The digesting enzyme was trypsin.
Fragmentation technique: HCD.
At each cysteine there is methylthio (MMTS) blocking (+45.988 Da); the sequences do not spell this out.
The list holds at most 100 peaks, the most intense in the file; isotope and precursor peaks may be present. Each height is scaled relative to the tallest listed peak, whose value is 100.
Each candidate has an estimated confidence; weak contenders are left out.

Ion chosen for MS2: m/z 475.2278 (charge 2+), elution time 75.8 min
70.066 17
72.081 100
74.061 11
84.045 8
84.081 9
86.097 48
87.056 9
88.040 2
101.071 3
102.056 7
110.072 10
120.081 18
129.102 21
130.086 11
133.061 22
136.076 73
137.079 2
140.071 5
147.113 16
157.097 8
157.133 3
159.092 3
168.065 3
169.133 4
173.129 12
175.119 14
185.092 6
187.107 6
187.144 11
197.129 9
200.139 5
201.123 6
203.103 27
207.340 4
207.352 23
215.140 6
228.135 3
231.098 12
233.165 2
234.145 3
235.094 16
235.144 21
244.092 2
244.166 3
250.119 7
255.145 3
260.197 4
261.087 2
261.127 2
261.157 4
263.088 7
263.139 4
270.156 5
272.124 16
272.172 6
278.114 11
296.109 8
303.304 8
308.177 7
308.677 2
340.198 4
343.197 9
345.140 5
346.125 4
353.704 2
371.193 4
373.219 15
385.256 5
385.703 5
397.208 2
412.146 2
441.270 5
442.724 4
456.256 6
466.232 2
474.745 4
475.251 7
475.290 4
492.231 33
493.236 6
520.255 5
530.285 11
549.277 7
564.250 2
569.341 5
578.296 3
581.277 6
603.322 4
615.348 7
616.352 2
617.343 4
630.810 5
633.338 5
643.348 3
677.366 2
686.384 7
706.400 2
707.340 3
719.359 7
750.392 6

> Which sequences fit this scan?
1. TENIPVCK (very strong, 98%)

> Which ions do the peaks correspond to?
147.113	y1
296.109	y2
492.231	y4
719.359	y6
231.098	b2
345.140	b3
129.102	y1-H2O
130.086	y1-NH3
74.061	a1
203.103	a2
346.125	internal-PVC
70.066	immonium P
72.081	immonium V
84.045	immonium E-H2O
84.081	immonium K-NH3
86.097	immonium L/I
87.056	immonium N
102.056	immonium E
493.236	y4 isotope

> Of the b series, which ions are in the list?
b2 and b3.

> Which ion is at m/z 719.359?
m/z 719.359, ion y6, the last 6 residues (NIPVCK), charge 1+.